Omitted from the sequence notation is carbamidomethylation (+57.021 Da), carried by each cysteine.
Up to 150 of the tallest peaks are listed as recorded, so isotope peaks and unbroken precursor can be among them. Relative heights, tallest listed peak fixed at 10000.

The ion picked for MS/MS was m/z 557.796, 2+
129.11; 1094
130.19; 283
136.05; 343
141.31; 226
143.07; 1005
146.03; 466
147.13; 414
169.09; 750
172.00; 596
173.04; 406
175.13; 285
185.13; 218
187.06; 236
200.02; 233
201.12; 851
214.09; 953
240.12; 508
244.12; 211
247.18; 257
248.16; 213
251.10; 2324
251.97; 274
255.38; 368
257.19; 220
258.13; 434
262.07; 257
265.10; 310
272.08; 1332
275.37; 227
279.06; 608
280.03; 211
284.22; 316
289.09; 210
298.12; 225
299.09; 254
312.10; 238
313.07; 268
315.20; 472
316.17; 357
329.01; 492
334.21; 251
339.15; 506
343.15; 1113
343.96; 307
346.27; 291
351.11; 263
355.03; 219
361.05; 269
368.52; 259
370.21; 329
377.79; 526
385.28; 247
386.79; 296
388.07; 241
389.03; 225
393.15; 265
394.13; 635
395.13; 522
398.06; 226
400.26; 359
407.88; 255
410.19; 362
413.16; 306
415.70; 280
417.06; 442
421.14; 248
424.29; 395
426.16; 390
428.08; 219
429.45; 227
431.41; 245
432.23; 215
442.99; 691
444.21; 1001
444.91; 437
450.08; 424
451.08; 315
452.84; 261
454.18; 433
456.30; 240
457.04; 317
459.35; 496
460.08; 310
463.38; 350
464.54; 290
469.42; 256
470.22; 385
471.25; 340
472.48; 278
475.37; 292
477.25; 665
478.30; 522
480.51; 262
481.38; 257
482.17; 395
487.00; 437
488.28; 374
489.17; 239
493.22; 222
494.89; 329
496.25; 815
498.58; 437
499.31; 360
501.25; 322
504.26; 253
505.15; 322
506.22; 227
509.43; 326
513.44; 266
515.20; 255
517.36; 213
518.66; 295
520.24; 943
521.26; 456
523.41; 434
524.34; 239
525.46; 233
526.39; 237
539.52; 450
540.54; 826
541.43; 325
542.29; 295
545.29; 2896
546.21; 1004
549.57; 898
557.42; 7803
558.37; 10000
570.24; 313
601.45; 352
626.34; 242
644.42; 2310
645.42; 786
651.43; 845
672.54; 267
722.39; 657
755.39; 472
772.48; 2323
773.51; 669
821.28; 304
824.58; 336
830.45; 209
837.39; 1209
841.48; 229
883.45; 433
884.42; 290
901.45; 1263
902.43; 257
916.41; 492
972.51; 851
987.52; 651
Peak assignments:
545.29 y(5)
772.48 y(7)
644.42 y(6)
272.08 y(2)
901.45 y(8)
343.15 b(4) or y(3)
143.07 b(2)
546.21 y(5) isotope
444.21 y(4)
214.09 b(3)
972.51 y(9)
645.42 y(6) isotope
773.51 y(7) isotope
454.18 b(5)-NH3
570.24 b(6)
175.13 y(1)
902.43 y(8) isotope
ID: AAAEQVTTAPR
Certainty: confident
Not ruled out: none in contention
PTMs: none; Formula: C46H79N15O17; Theoretical neutral mass: 1113.5778 Da; Specificity: one end was not made by the enzyme

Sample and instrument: The peptides come from proteins digested with trypsin. Mass spectrometer: Orbitrap Fusion. Fragmentation method: HCD. Expect fragment mass errors of up to 0.5 m/z.